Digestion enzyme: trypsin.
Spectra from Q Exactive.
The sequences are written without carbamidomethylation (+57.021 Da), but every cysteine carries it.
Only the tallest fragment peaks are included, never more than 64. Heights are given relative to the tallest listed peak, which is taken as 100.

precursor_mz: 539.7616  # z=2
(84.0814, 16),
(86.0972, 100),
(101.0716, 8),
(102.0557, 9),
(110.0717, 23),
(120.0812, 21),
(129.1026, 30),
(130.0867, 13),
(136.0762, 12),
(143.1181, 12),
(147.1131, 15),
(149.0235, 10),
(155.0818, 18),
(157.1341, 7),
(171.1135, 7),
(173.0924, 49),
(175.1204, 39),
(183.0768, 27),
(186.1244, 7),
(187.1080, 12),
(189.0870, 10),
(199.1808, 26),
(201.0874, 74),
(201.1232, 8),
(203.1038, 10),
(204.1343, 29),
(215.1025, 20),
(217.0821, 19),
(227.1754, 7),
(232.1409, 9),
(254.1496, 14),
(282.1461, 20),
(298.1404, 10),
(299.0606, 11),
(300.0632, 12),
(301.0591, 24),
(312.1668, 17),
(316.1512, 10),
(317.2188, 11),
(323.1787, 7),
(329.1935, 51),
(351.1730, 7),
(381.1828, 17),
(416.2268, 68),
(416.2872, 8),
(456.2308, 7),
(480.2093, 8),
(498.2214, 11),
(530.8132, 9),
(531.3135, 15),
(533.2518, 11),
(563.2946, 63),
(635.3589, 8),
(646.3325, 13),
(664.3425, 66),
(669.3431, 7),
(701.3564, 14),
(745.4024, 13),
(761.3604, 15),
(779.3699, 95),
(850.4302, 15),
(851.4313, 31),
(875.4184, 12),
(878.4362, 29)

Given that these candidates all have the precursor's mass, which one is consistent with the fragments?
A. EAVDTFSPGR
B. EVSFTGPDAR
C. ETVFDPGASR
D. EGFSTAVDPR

Choice A, EAVDTFSPGR.

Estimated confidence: near certain
Peaks accounted for:
102.0557 a1
120.0812 imm. F
143.1181 int AV-28
155.0818 int PG
171.1135 int AV
173.0924 a2
175.1204 y1
183.0768 b2-18
187.1080 int VD-28
189.0870 int DT-28
201.0874 b2
215.1025 int VD
217.0821 int DT
232.1409 y2
298.1404 int VDT-18
312.1668 y3-17
316.1512 int VDT
329.1935 y3
381.1828 y7-18^2
416.2268 y4
498.2214 b5-18
563.2946 y5
646.3325 y6-18
664.3425 y6
761.3604 y7-18
779.3699 y7
878.4362 y8